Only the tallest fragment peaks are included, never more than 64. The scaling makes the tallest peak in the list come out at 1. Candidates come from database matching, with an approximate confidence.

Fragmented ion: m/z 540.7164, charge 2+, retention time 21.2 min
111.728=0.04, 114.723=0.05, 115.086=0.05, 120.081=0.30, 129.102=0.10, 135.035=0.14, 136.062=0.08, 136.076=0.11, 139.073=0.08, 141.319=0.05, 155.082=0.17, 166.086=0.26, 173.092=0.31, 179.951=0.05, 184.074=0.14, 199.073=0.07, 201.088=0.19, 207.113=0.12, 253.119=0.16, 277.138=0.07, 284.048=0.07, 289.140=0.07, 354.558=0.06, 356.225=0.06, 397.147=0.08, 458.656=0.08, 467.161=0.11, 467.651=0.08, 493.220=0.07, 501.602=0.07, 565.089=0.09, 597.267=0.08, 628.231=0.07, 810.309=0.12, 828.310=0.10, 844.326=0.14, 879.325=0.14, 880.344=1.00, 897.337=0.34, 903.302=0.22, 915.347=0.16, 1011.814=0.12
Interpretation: AESGDHGSSSF - fairly high
Formula: C43H61N13O20
Intensity explained: 52%
Backbone bonds with an ion: 3 of 10
Protein: E3 ubiquitin-protein ligase RNFT1 (RNFT1, Q5M7Z0)
Position in protein: 131-141
Protein's organism: Homo sapiens
Precursor neutral mass: 1079.418 Da
Matched peaks: 120.081 = F immonium, 166.086 = y1, 173.092 = a2, 201.088 = b2, 253.119 = y2, 397.147 = internal SGDH, 810.309 = b9-18, 828.310 = b9, 880.344 = y9, 897.337 = b10-18, 915.347 = b10

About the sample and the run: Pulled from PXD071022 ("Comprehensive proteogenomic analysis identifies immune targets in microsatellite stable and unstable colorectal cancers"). The biological source of the sample is Homo sapiens. Experimental condition: material: primary tumor tissue (sigmoid colon); clinical group: colon adenocarcinoma; extract: HLA class I peptides (W6/32 immunoprecipitation). Protease: none. Measurements were performed with Orbitrap Ascend as the instrument.